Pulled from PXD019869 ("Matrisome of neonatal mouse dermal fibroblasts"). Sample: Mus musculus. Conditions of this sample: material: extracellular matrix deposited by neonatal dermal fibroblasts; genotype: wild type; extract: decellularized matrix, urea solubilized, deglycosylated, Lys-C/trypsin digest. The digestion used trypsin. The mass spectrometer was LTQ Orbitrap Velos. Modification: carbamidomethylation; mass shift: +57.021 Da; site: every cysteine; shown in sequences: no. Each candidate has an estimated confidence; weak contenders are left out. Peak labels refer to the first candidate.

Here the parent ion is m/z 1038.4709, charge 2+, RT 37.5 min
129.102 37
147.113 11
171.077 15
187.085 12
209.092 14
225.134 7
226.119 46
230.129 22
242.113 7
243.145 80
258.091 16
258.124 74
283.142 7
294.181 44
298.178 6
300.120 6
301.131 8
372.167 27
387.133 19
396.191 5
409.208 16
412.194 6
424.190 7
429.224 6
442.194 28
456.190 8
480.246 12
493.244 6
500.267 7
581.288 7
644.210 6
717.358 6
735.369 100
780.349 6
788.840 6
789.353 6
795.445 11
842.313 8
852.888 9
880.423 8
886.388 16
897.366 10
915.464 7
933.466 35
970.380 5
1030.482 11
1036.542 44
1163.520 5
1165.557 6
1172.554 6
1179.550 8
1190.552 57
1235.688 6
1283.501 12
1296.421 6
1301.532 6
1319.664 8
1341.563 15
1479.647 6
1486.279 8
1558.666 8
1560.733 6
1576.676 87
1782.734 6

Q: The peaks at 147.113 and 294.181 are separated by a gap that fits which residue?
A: Difference 147.068, in line with phenylalanine (F) (residue mass 147.068).

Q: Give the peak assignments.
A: 129.102 y1-H2O; 147.113 y1; 230.129 a2; 243.145 internal-NK; 258.091 internal-PC; 258.124 b2; 294.181 y2; 301.131 internal-WN; 372.167 b3; 387.133 internal-PCE; 409.208 y3; 429.224 internal-WNK; 442.194 internal-PGTAD; 456.190 internal-PCPT; 480.246 y4; 500.267 b4; 581.288 y5; 717.358 y7-H2O; 735.369 y7; 788.840 y14++; 852.888 y15++; 886.388 b7; 915.464 y9-H2O; 933.466 y9; 1190.552 y11; 1341.563 b11; 1558.666 y14-H2O; 1576.676 y14

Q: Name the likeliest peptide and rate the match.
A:
1. AWNKPCEPCPTPGTADFK 99%

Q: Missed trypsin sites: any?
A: Count: 0.